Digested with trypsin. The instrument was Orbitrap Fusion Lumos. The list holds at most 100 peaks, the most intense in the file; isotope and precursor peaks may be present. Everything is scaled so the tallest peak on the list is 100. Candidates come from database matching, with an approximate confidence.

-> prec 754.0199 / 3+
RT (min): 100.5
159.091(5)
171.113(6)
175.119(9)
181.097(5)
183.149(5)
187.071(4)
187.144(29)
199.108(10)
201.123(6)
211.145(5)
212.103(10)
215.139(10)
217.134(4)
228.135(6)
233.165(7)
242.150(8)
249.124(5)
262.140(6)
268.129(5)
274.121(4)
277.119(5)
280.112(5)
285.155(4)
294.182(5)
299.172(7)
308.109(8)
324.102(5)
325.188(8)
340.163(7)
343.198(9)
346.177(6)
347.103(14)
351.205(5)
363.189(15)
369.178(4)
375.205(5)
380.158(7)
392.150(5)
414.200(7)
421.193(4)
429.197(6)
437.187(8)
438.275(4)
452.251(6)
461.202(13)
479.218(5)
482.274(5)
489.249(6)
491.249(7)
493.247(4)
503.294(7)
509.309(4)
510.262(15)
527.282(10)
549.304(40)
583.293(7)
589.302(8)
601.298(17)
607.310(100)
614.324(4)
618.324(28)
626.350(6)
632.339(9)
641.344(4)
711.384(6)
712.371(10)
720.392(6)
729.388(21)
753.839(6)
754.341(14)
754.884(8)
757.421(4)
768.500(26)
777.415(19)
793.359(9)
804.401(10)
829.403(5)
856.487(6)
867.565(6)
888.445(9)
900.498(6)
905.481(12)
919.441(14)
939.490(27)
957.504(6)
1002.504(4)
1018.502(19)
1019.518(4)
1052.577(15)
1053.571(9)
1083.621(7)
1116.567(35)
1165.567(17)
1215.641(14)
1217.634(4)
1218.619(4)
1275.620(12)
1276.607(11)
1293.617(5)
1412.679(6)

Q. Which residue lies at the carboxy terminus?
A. Lysine, i.e. K.

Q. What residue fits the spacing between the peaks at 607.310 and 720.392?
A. Spacing 113.082 -> leucine or isoleucine (L/I), residue mass 113.084.

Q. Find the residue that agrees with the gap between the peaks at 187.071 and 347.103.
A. Observed 160.032, residue mass 160.031, matched to cysteine (C) with carbamidomethylation.

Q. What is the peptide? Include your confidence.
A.
1. GEC(cam)LYC(cam)FITPNQGIPFTDK (firm, 99%)

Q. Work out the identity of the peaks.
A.
  187.071 b2
  262.140 y2
  299.172 QGI internal
  340.163 PNQ internal
  346.177 PFT internal
  347.103 b3
  363.189 y3
  421.193 C(cam)FI internal
  437.187 C(cam)LY internal
  461.202 PFTD internal
  510.262 y4
  589.302 y5-H2O
  607.310 y5
  720.392 y6
  777.415 y7
  888.445 y8-NH3
  905.481 y8
  1002.504 y9-NH3
  1019.518 y9
  1116.567 y10
  1217.634 y11